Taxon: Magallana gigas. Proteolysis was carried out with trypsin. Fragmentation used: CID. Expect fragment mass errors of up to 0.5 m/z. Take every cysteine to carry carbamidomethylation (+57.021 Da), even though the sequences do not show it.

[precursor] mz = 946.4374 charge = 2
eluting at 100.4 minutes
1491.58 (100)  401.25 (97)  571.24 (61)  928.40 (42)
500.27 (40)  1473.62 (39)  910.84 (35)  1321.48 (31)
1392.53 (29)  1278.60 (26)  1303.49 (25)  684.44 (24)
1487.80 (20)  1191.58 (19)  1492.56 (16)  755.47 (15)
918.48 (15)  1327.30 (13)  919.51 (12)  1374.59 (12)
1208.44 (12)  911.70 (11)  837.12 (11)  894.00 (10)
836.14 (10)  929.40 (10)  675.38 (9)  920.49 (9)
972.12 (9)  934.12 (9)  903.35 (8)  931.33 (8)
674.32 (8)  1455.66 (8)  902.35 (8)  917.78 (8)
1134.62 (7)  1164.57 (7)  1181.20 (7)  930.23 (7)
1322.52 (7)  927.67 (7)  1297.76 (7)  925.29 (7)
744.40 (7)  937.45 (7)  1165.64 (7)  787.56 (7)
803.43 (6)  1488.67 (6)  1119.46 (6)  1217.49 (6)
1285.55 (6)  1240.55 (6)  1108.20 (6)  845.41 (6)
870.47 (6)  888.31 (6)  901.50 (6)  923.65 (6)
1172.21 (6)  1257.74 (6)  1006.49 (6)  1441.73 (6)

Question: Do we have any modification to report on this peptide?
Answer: No, there is none to report.

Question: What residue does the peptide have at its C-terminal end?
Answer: That is arginine (R).

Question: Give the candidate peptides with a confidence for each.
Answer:
* TSFDYSGSEYAIAVPER: very high, 99%

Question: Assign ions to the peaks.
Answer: 401.25 (y(3)); 500.27 (y(4)); 571.24 (y(5)); 684.44 (y(6)); 755.47 (y(7)); 845.41 (b(8)); 901.50 (y(8)-NH3); 918.48 (y(8)); 937.45 (precursor-H2O++); 1119.46 (b(10)-H2O); 1134.62 (y(10)); 1191.58 (y(11)); 1208.44 (b(11)); 1278.60 (y(12)); 1303.49 (b(12)-H2O); 1321.48 (b(12)); 1322.52 (b(12) isotope); 1374.59 (b(13)-H2O); 1392.53 (b(13)); 1441.73 (y(13)); 1473.62 (b(14)-H2O); 1491.58 (b(14)); 1492.56 (b(14) isotope)

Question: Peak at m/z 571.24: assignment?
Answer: The peak at m/z 571.24 is assigned to y(5), which represents the last 5 residues (AVPER), charge 1+.

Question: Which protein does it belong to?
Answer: Cytochrome b-c1 complex subunit 2, mitochondrial (A0A8W8MH45), residues 253 to 269; it is shared, with other genes numbering 3.

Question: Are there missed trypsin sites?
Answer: No missed sites.